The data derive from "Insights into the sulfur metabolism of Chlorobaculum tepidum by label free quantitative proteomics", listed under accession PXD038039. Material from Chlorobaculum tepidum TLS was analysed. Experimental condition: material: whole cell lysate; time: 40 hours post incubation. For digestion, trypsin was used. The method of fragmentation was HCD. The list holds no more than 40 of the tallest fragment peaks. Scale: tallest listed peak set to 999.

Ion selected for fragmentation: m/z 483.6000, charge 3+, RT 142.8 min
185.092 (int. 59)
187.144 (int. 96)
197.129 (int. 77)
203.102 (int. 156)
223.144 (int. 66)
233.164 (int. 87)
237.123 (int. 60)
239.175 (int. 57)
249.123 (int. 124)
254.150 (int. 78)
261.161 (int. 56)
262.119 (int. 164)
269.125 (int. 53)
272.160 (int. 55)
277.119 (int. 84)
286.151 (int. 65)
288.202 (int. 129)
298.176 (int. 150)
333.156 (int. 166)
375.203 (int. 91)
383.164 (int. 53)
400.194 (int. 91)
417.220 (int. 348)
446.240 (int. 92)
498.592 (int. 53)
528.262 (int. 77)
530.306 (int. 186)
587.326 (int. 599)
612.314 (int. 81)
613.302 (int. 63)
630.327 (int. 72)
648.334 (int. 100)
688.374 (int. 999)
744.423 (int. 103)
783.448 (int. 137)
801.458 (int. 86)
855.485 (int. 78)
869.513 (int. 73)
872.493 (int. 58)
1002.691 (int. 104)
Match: TTIFNALTGLNQR
Estimated probability: 0.99
Calculated monoisotopic mass: 1447.7783 Da
Explained intensity: 73%
Backbone bonds with an ion: 7 of 12
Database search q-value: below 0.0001
Source protein: Ferrous iron transport protein B (feoB-1, Q8KBP3)
Protein positions: 34-46
Neutral mass: 1447.778 Da
Annotated peaks:
b2-H2O: 185.092
b2: 203.102
internal-IF-CO: 233.164
internal-LTG-H2O: 254.150
internal-IF: 261.161
internal-FN: 262.119
internal-LTG: 272.160
y2-NH3: 286.151
b3-H2O: 298.176
internal-FNA: 333.156
internal-IFN: 375.203
y3-NH3: 400.194
y3: 417.220
internal-IFNA: 446.240
y4: 530.306
y5: 587.326
b6-H2O: 630.327
b6: 648.334
y6: 688.374
y7-H2O: 783.448
y7: 801.458
y8: 872.493